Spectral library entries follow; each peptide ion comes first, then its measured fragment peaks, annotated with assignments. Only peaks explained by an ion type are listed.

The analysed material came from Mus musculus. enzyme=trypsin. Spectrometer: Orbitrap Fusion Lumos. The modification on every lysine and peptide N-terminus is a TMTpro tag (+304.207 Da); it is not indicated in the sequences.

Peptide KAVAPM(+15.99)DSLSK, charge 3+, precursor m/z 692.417
-----
1) 245.095  6% [PM(+15.99) internal]
2) 305.214  26% [tag ion]
3) 360.121  5% [PM(+15.99)D internal]
4) 447.154  5% [PM(+15.99)DS internal]
5) 451.319  50% [y(1)]
6) 538.351  77% [y(2)]
7) 651.434  19% [y(3)]
8) 671.082  21% [p-CH4SO³⁺]
9) 709.521  12% [a(1)]
10) 737.515  35% [b(1)]
11) 738.465  35% [y(4)]
12) 780.557  10% [a(2)]
13) 808.552  51% [b(2)]
14) 853.494  19% [y(5)]
15) 879.626  48% [a(3)]
16) 907.621  83% [b(3)]
17) 936.528  10% [y(6)-CH4SO]
18) 950.662  14% [a(4)]
19) 978.657  100% [b(4)]
20) 1033.583  52% [y(7)-CH4SO]
21) 1097.581  21% [y(7)]
22) 1104.620  18% [y(8)-CH4SO]
23) 1168.620  5% [y(8)]
24) 1203.684  6% [y(9)-CH4SO]
25) 1273.774  18% [b(7)-CH4SO]
26) 1360.807  6% [b(8)-CH4SO]
27) 1424.802  6% [b(8)]
-----
Certainty: 99%

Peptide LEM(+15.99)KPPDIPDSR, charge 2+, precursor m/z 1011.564
-----
1) 175.118  10% [y(1)]
2) 245.123  5% [y(2)-NH3]
3) 262.150  100% [y(2)]
4) 305.214  18% [tag ion]
5) 390.303  7% [a(1)]
6) 418.298  20% [b(1)]
7) 474.230  15% [y(4)]
8) 519.346  4% [a(2)]
9) 547.340  8% [b(2)]
10) 587.313  93% [y(5)]
11) 630.377  4% [b(3)-CH4SO]
12) 702.341  4% [y(6)]
13) 896.446  20% [y(8)]
14) 979.562  8% [p-CH4SO²⁺]
15) 1062.677  21% [b(4)-CH4SO]
16) 1126.670  7% [b(4)]
17) 1371.805  10% [b(7)-CH4SO]
18) 1435.798  5% [b(7)]
19) 1540.830  6% [y(11)-CH4SO]
-----
Certainty: 99%

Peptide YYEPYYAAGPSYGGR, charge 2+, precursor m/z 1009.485
-----
1) 136.075  36% [immonium Y]
2) 158.092  9% [y(1)-NH3]
3) 175.118  27% [y(1)]
4) 233.128  10% [PY-CO internal]
5) 261.123  20% [PY internal]
6) 289.161  13% [y(3)]
7) 305.214  47% [tag ion]
8) 424.185  15% [PYY internal]
9) 435.197  10% [y(4)-NH3]
10) 440.283  37% [a(1)]
11) 452.224  21% [y(4)]
12) 468.277  98% [b(1)]
13) 603.346  18% [a(2)]
14) 619.282  15% [y(6)-NH3]
15) 631.339  48% [b(2)]
16) 636.308  17% [y(6)]
17) 676.303  23% [y(7)-NH3]
18) 693.328  24% [y(7)]
19) 732.388  18% [a(3)]
20) 760.383  77% [b(3)]
21) 764.365  20% [y(8)]
22) 835.407  23% [y(9)]
23) 998.463  20% [y(10)]
24) 1000.973  11% [p-NH3²⁺]
25) 1020.499  25% [b(5)]
26) 1183.563  9% [b(6)]
27) 1258.585  100% [y(12)]
28) 1550.691  15% [y(14)]
-----
Certainty: 99%